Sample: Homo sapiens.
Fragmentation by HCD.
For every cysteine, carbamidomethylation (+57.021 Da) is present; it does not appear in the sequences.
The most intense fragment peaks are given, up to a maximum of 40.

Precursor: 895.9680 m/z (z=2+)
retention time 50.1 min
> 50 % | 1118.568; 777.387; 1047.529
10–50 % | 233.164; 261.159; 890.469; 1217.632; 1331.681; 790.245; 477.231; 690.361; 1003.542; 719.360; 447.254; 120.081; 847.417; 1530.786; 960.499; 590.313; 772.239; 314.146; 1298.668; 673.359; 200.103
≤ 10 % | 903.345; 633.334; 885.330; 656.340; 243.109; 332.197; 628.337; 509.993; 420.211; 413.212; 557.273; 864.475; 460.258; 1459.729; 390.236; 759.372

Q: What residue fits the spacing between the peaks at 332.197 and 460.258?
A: Measured gap 128.061 versus residue mass 128.059: a match to glutamine (Q).

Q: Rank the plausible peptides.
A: FIAQNVASLQELGGSEK
Conf.: high, 99%

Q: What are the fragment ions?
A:
* 1118.568 = y11
* 1047.529 = y10
* 233.164 = a2
* 261.159 = b2
* 1217.632 = y12
* 1331.681 = y13
* 477.231 = y5
* 719.360 = y7
* 120.081 = imm F
* 847.417 = y8
* 1530.786 = y15
* 960.499 = y9
* 590.313 = y6
* 314.146 = AQN internal
* 673.359 = b6
* 200.103 = AQ internal
* 656.340 = b6-NH3
* 243.109 = QN internal
* 332.197 = b3
* 420.211 = y4
* 413.212 = AQNV internal
* 557.273 = b5-NH3
* 460.258 = b4
* 1459.729 = y14

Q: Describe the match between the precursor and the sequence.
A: The deviation from the calculated m/z of 895.9678 is +0.2 ppm.